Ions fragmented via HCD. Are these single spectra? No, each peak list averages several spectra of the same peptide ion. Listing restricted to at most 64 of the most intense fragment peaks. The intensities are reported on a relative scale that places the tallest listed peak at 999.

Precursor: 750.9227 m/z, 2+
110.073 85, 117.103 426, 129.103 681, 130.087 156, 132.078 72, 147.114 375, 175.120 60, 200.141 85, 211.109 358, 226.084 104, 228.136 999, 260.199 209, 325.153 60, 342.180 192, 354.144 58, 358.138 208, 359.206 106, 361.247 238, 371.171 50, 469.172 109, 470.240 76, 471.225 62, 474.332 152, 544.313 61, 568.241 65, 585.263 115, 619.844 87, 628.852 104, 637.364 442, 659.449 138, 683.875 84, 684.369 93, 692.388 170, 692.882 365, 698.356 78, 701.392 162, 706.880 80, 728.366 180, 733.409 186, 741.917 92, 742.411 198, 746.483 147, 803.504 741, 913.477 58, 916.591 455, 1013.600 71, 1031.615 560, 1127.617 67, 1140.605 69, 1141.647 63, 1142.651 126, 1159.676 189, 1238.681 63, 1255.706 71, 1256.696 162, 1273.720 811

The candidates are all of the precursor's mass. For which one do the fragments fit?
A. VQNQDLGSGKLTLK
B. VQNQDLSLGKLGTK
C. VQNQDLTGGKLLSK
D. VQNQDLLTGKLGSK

The answer is A.

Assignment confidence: almost certain
Identified fragments:
- 129.103: y1-H2O
- 130.087: y1-NH3
- 147.114: y1
- 200.141: a2
- 211.109: b2-NH3
- 228.136: b2
- 260.199: y2
- 325.153: b3-NH3
- 342.180: b3
- 358.138: internal NQD
- 361.247: y3
- 371.171: internal QNQ
- 470.240: b4
- 471.225: internal NQDL
- 474.332: y4
- 568.241: b5-NH3
- 585.263: b5
- 628.852: y12-NH3(2+)
- 637.364: y12(2+)
- 659.449: y6
- 692.388: y13-H2O(2+)
- 692.882: y13-NH3(2+)
- 698.356: b6
- 701.392: y13(2+)
- 741.917: prec-H2O(2+)
- 742.411: prec-NH3(2+)
- 746.483: y7
- 803.504: y8
- 916.591: y9
- 1013.600: y10-H2O
- 1031.615: y10
- 1140.605: b11
- 1142.651: y11-NH3
- 1159.676: y11
- 1255.706: y12-H2O
- 1256.696: y12-NH3
- 1273.720: y12